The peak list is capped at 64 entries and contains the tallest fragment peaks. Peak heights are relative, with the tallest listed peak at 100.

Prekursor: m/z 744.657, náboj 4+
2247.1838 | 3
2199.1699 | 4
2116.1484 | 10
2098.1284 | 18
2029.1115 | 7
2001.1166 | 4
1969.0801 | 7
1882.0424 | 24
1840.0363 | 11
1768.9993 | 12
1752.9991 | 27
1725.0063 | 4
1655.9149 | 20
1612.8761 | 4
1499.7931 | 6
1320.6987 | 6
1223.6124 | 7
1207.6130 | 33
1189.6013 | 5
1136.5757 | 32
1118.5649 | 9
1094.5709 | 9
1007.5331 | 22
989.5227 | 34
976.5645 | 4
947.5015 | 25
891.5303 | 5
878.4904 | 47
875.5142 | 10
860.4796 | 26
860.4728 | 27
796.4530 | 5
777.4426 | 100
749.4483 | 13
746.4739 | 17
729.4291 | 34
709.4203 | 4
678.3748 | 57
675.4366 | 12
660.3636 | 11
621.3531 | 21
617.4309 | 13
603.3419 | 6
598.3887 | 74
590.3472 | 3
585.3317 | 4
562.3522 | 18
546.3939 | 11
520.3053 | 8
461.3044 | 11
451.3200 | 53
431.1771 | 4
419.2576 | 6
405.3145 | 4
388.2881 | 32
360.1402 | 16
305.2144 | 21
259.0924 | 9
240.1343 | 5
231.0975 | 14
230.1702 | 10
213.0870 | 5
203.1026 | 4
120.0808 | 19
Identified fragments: 451.3200 (y1); 598.3887 (y2); 729.4291 (y3); 860.4728 (y4); 947.5015 (y5); 1094.5709 (y6); 1223.6124 (y7); 1655.9149 (y8); 1768.9993 (y9); 1840.0363 (y10); 1969.0801 (y11); 2098.1284 (y12); 2199.1699 (y13); 419.2576 (b1); 520.3053 (b2); 621.3531 (b3); 678.3748 (b4); 777.4426 (b5); 878.4904 (b6); 1007.5331 (b7); 1136.5757 (b8); 1207.6130 (b9); 1320.6987 (b10); 1752.9991 (b11); 1882.0424 (b12); 2029.1115 (b13); 2116.1484 (b14); 2247.1838 (b15); 603.3419 (b3-H2O); 660.3636 (b4-H2O); 860.4796 (b6-H2O); 989.5227 (b7-H2O); 1118.5649 (b8-H2O); 749.4483 (a5); 1725.0063 (a11); 2001.1166 (a13); 203.1026 (TT internal); 213.0870 (TE-H2O internal); 231.0975 (TE internal); 259.0924 (EE internal); 360.1402 (TEE internal); 431.1771 (TEEA internal); 546.3939 (LK(+304.21) internal); 562.3522 (K(+304.21)E internal); 617.4309 (ALK(+304.21) internal); 675.4366 (LK(+304.21)E internal); 709.4203 (K(+304.21)EF internal); 746.4739 (EALK(+304.21) internal); 796.4530 (K(+304.21)EFS internal); 120.0808 (imm F); 305.2144 (whole tag)
Suggested sequence: (+304.21)-NTTGVTEEALK(+304.21)EFSMMFK(+304.21)
Posterior probability: 0.99
Modifications: a TMTpro tag on the N-terminus, a TMTpro tag on K11 and a TMTpro tag on K18 | Chemical formula: C114[13C]21H218N24[15N]6O39S2 | Intensity explained: 90% | Observed mass: 2974.599 Da | Order not shown by the fragments: none

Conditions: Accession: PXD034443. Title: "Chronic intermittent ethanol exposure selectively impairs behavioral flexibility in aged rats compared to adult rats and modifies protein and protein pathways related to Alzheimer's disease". Sample from Rattus norvegicus. Conditions of this sample: material: hippocampus; time: young adult (8 weeks old at start); tmt mix: ethanol gavage and water gavage rats; fraction: 10. Proteolysis was carried out with trypsin. Note that the instrument was Q Exactive HF.